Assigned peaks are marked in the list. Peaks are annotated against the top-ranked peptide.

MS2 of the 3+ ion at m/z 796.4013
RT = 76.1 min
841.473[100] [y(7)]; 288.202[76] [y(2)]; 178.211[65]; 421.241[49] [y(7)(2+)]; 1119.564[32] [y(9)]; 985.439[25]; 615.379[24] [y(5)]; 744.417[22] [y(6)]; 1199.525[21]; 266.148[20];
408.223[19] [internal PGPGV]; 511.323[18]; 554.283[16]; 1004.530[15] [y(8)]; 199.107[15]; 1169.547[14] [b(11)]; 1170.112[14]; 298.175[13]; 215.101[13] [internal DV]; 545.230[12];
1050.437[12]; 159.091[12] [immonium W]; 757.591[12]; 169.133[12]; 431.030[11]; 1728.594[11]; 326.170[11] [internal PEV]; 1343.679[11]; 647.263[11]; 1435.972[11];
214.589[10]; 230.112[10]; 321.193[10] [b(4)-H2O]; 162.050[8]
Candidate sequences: {"LAPGPGVEWFDVDYPEVIDLR": 0.90}
Modifications: none | Calculated mass: 2386.1845 Da | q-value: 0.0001 | From protein: Tetracenomycin polyketide synthesis O-methyltransferase TcmP (MSMEG_6473, A0R698) | Location: 100-120 | Organism: Mycolicibacterium smegmatis

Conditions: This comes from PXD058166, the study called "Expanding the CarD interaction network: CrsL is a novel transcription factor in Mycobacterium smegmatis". Sampled organism(s): Mycolicibacterium smegmatis. Digestion enzyme: trypsin. Fragmentation: HCD; instrument: Orbitrap Fusion Lumos.